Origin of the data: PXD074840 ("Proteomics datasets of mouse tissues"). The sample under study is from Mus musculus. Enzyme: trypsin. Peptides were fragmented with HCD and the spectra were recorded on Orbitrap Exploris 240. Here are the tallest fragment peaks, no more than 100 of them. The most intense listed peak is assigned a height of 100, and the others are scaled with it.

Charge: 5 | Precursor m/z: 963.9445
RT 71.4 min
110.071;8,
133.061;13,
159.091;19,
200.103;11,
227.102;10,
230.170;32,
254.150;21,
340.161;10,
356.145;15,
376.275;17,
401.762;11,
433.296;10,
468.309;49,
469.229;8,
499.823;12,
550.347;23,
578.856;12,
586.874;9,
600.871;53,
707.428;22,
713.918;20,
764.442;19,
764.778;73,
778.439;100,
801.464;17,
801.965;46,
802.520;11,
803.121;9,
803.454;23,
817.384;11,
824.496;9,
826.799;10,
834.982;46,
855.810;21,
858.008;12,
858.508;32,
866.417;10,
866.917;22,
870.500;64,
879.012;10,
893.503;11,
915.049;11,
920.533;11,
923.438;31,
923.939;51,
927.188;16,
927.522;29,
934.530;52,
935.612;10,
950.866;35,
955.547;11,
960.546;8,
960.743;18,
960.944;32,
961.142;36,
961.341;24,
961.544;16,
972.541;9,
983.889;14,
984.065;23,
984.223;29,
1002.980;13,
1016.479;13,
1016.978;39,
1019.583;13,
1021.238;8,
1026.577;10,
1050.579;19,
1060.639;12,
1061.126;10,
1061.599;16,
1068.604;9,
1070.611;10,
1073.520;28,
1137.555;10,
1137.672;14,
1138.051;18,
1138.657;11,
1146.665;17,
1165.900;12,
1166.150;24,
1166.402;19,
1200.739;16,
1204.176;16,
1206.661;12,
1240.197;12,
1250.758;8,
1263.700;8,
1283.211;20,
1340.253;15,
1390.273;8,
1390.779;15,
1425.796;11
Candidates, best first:
1. (tmt)-QSK(tmt)PVTTPEEIAQVATISANGDK(tmt)DIGNIISDAMK(tmt)K(tmt) (near certain, 98%)
Chemical formula: C196[13C]20H365N48[15N]5O66S
Mass error: -4.5 ppm
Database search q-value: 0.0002
Taxon: Mus musculus
Residues whose order the peaks leave open: Q1-K3, P4-V5, P8-E9, T16-N20, G21-D22, K23-D24, I25-I28, S30-D31, A32-K34
Fragment matches:
230.170 → whole tag
356.145 → int(PEE)
376.275 → y1
401.762 → b3(2+)
468.309 → y4(2+)
469.229 → int(PEEI)
499.823 → b5(2+)
550.347 → b6(2+)
600.871 → b7(2+)
707.428 → y13(3+)
713.918 → b9(2+)
764.778 → y15(3+)
778.439 → b10(2+)
802.520 → b3
824.496 → y11(2+)
834.982 → b11(2+)
870.500 → b12(2+)
934.530 → b13(2+)
935.612 → y4
960.546 → parent-17(5+)
960.743 → parent-17(5+) isotope
960.944 → parent-17(5+) 2nd isotope
961.142 → parent-17(5+) 3rd isotope
984.065 → b14(2+)
1019.583 → b15(2+)
1060.639 → y13(2+)
1061.599 → b16-17(2+)
1137.672 → y6
1146.665 → y15(2+)
1200.739 → b7
1250.758 → y7